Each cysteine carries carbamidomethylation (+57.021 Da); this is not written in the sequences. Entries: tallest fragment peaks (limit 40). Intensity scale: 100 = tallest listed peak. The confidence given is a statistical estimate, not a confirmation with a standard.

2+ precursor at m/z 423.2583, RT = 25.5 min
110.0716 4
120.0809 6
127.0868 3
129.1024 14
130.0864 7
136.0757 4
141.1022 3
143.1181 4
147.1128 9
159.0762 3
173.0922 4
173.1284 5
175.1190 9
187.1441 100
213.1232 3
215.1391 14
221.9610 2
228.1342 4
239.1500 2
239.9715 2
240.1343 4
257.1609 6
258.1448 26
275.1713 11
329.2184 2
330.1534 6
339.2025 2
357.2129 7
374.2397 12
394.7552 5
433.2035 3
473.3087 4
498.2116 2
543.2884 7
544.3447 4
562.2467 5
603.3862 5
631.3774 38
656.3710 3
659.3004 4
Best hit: TLSAVVQK
P(correct): 99%
Mods: none; Precursor mass error: +0.3 ppm; Bond coverage: 6 of 7; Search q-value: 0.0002; Protein: DNA polymerase (A0A0F7SGR0); Species: Phaffia rhodozyma; Measured neutral mass: 844.502 Da
Annotation: y1-H2O at 129.1024, y1-NH3 at 130.0864, y1 at 147.1128, int. SA at 159.0762, a2 at 187.1441, b2 at 215.1391, int. VQ at 228.1342, y2-H2O at 257.1609, y2-NH3 at 258.1448, y2 at 275.1713, y3-NH3 at 357.2129, y3 at 374.2397, y4 at 473.3087, y5 at 544.3447, y6 at 631.3774

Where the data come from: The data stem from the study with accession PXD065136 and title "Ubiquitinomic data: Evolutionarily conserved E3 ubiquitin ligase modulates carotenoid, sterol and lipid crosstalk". The sample was sourced from Phaffia rhodozyma. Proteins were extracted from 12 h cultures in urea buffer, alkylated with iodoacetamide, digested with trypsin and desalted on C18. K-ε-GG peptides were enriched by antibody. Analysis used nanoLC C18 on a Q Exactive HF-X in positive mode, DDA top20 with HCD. Sample conditions: strain: CBS 6938; genotype: wild type; material: cells; time: 12 h culture; extract: K-ε-GG ubiquitin remnant peptide enrichment. enzyme=trypsin. Mass spectrometer Q Exactive HF-X, fragmentation HCD.